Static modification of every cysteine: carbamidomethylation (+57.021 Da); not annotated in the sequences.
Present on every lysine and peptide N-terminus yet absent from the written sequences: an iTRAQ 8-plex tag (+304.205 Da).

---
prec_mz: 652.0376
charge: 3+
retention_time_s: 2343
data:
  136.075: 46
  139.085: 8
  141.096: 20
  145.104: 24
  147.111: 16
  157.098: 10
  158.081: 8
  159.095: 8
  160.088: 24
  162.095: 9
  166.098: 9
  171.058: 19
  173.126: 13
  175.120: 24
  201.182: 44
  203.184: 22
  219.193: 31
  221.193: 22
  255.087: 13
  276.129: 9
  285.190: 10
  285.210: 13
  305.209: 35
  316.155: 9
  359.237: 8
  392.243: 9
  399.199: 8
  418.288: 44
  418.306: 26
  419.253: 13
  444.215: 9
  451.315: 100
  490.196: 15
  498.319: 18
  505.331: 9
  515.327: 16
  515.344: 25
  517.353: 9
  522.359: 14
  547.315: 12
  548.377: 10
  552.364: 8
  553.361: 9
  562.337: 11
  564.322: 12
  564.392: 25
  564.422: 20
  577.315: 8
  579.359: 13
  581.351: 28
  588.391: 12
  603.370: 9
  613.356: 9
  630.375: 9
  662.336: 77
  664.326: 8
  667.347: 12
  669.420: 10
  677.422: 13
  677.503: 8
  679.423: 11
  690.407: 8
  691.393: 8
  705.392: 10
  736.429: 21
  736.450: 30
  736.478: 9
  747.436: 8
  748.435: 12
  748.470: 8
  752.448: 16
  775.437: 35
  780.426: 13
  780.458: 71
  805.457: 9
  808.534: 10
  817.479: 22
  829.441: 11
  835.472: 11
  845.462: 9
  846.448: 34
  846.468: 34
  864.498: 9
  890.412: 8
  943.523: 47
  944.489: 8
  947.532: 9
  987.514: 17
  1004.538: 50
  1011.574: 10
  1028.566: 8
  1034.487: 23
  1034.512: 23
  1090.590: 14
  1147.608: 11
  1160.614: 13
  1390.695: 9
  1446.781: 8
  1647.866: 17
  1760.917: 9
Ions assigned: [(136.075, "Y immonium"), (305.209, "whole tag"), (451.315, "y1"), (553.361, "a2"), (564.392, "y2"), (581.351, "b2"), (679.423, "y3"), (736.450, "y4"), (780.458, "b4"), (864.498, "y5"), (943.523, "b5"), (1011.574, "y6"), (1090.590, "b6"), (1390.695, "b9")]
Peptide: LYAQYFQGDLK
ID confidence: 99%
Alternatives: none close
Molecular formula: C78[13C]14H140N20[15N]2O24; Backbone bonds with an ion: 8 of 10; Protein: [Pyruvate dehydrogenase (acetyl-transferring)] kinase isozyme 1, mitochondrial (Pdk1, Q8BFP9); Species: Mus musculus; Precursor neutral mass: 1953.091 Da; Residues whose order the peaks leave open: L1-Y2, A3-Q4

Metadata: The specimen is from Mus musculus. Conditions of this sample: material: cultured fibroblast cells; time: 24 h treatment; medium: DMEM with 10% fetal bovine serum; mixed in run: normal NIH-3T3 and Ras-transformed NIH-3T3 cells treated with vehicle (DMSO), geldanamycin, PU-H71 or pochoxime A. Digested with trypsin. Instrument | TripleTOF 5600.